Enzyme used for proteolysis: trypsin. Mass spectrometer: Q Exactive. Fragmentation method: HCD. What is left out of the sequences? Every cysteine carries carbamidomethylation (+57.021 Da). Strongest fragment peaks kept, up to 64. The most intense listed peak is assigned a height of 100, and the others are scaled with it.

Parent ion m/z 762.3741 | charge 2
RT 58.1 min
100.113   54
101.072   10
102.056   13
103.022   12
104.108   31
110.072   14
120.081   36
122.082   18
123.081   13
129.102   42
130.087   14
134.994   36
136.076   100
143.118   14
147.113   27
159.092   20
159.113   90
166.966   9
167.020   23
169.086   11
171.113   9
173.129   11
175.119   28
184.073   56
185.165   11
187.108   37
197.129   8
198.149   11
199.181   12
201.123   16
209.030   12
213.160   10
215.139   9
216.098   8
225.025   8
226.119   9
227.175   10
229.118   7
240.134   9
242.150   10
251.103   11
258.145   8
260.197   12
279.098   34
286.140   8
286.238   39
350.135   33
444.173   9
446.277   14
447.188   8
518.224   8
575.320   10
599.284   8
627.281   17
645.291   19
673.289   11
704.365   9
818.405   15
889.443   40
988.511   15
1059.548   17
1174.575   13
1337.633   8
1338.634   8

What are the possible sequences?
SVYDAVANEEWLK
ID confidence: 99%

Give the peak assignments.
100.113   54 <unassigned>
101.072   10 <unassigned>
102.056   13 <E immonium>
103.022   12 <unassigned>
104.108   31 <unassigned>
110.072   14 <unassigned>
120.081   36 <unassigned>
122.082   18 <unassigned>
123.081   13 <unassigned>
129.102   42 <y(1)-18>
130.087   14 <y(1)-17>
134.994   36 <unassigned>
136.076   100 <Y immonium>
143.118   14 <unassigned>
147.113   27 <y(1)>
159.092   20 <W immonium>
159.113   90 <a(2)>
166.966   9 <unassigned>
167.020   23 <unassigned>
169.086   11 <unassigned>
171.113   9 <unassigned>
173.129   11 <unassigned>
175.119   28 <unassigned>
184.073   56 <unassigned>
185.165   11 <unassigned>
187.108   37 <b(2)>
197.129   8 <unassigned>
198.149   11 <unassigned>
199.181   12 <unassigned>
201.123   16 <unassigned>
209.030   12 <unassigned>
213.160   10 <unassigned>
215.139   9 <unassigned>
216.098   8 <unassigned>
225.025   8 <unassigned>
226.119   9 <unassigned>
227.175   10 <unassigned>
229.118   7 <unassigned>
240.134   9 <unassigned>
242.150   10 <internal AVA>
251.103   11 <unassigned>
258.145   8 <unassigned>
260.197   12 <y(2)>
279.098   34 <unassigned>
286.140   8 <internal DAV>
286.238   39 <unassigned>
350.135   33 <internal YDA>
444.173   9 <internal ANEE>
446.277   14 <y(3)>
447.188   8 <b(4)-18>
518.224   8 <b(5)-18>
575.320   10 <y(4)>
599.284   8 <unassigned>
627.281   17 <unassigned>
645.291   19 <unassigned>
673.289   11 <unassigned>
704.365   9 <y(5)>
818.405   15 <y(6)>
889.443   40 <y(7)>
988.511   15 <y(8)>
1059.548   17 <y(9)>
1174.575   13 <y(10)>
1337.633   8 <y(11)>
1338.634   8 <y(11) iso1>